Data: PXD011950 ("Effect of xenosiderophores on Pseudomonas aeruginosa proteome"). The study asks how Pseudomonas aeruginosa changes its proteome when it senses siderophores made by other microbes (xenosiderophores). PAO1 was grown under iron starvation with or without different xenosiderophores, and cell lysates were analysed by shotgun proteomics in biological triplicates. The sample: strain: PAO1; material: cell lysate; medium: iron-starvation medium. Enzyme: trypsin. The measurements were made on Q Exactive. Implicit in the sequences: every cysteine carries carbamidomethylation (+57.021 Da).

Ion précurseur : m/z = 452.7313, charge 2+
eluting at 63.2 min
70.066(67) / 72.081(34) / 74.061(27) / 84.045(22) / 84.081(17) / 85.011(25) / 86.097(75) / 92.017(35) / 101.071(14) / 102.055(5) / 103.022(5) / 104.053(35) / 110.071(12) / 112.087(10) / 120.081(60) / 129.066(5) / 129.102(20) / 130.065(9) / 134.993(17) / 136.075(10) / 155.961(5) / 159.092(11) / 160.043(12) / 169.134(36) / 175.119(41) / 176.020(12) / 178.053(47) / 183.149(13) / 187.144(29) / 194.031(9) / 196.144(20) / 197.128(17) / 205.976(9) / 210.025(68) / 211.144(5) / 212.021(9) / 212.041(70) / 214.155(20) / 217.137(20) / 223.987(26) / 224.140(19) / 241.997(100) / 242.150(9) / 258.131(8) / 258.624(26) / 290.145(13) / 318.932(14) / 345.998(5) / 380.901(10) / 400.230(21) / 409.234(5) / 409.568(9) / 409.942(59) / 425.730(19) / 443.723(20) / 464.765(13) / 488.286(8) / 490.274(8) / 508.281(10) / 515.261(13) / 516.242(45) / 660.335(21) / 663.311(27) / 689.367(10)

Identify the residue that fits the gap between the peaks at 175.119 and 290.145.
The step is 115.026; aspartate (D) has residue mass 115.027 and matches it.

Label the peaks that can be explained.
175.12  y1
290.15  y2
516.24  y4
258.62  y4++
663.31  y5
242.15  b2
224.14  b2-H2O
101.07  a1
214.16  a2
443.72  prec-H2O++
70.07  immonium P
84.05  immonium E-H2O
86.10  immonium L/I
102.06  immonium E
112.09  immonium R-NH3
120.08  immonium F

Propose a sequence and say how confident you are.
1. QLFPEDR: 95%

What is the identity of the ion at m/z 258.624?
The ion y4++ gives the peak at m/z 258.624; it corresponds to the last 4 residues (PEDR), charge 2+.

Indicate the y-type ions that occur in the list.
y1, y2, y4 and y5.

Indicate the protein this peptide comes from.
Type II secretion system protein L (xcpY, P25060), residues 274 to 280.

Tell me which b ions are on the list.
b2.